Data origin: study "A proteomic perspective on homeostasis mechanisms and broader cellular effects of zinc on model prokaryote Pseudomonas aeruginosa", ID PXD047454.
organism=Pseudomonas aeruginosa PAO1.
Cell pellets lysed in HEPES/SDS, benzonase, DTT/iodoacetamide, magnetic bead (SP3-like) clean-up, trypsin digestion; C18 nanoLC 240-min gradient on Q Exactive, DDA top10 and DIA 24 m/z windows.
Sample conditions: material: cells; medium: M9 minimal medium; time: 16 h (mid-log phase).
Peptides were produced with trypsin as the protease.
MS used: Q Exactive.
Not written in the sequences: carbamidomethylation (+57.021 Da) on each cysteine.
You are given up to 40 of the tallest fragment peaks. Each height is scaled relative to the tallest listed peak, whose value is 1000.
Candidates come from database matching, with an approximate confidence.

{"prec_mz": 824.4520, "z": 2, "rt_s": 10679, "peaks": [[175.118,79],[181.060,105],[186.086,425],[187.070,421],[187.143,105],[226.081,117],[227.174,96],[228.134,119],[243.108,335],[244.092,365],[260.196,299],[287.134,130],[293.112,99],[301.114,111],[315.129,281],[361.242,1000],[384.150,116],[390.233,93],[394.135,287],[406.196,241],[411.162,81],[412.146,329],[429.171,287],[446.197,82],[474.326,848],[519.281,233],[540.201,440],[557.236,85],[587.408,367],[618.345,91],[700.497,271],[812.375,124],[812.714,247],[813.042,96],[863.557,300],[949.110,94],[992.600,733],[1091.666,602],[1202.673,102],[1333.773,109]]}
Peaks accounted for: 186.09 b3, 187.07 int(GE), 226.08 int(EN-H2O), 227.17 int(LI), 228.13 int(QV), 243.11 int(NQ), 244.09 int(EN), 260.20 y2, 287.13 a4, 293.11 int(EY), 301.11 int(GEN), 315.13 b4, 361.24 y3, 406.20 int(EYL), 411.16 b5-H2O, 412.15 b5-NH3, 429.17 b5, 474.33 y4, 519.28 int(EYLI), 540.20 b6-NH3, 557.24 b6, 587.41 y5, 700.50 y6, 863.56 y7, 992.60 y8, 1091.67 y9, 1333.77 y11
Suggested sequence: AGGENQVEYLIITLK - secure, 99%
Modified residues: none; Elemental formula: C74H122N18O24; Theoretical neutral mass: 1646.8879 Da; Precursor mass error: +0.9 ppm; Share of listed intensity explained: 84%; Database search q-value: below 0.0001; Source protein: Protein hcp1 (hcp1, Q9I747)